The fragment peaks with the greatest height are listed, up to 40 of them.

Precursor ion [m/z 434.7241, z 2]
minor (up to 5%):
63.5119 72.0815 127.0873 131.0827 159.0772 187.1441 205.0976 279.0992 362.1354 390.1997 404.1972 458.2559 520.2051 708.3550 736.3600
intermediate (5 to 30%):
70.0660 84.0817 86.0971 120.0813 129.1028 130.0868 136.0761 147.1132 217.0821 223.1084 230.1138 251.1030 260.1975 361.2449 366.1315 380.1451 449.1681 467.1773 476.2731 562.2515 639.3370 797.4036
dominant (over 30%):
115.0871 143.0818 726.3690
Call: AASYDTIK
Probability correct: 99%
Mods: none; Calculated mass: 867.4338 Da; Backbone bonds with an ion: 7 of 7; Protein: Glyceraldehyde-3-phosphate dehydrogenase (BJF96_g223, A0A2J8EG89); Neutral mass: 867.434 Da; Stretches of unproven order: none
Assigned peaks: 84.0817: immonium K-NH3, 86.0971: immonium L/I, 115.0871: a2, 129.1028: y1-H2O, 130.0868: y1-NH3, 131.0827: int AS-CO, 136.0761: immonium Y, 143.0818: b2, 147.1132: y1, 159.0772: int AS, 217.0821: int DT, 223.1084: int SY-CO, 230.1138: b3, 251.1030: int SY, 260.1975: y2, 279.0992: int YD, 361.2449: y3, 362.1354: int YDT-H2O, 366.1315: int SYD, 380.1451: int YDT, 390.1997: y7-H2O 2+, 467.1773: int SYDT, 476.2731: y4, 639.3370: y5, 708.3550: y6-H2O, 726.3690: y6, 797.4036: y7

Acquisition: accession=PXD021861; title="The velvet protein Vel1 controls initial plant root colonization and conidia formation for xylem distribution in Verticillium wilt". Biological source: Verticillium dahliae JR2. Proteins were proteolysed with trypsin. Acquired on Q Exactive HF. Multiply charged fragments may be listed at their singly charged m/z, since the data were charge-deconvoluted.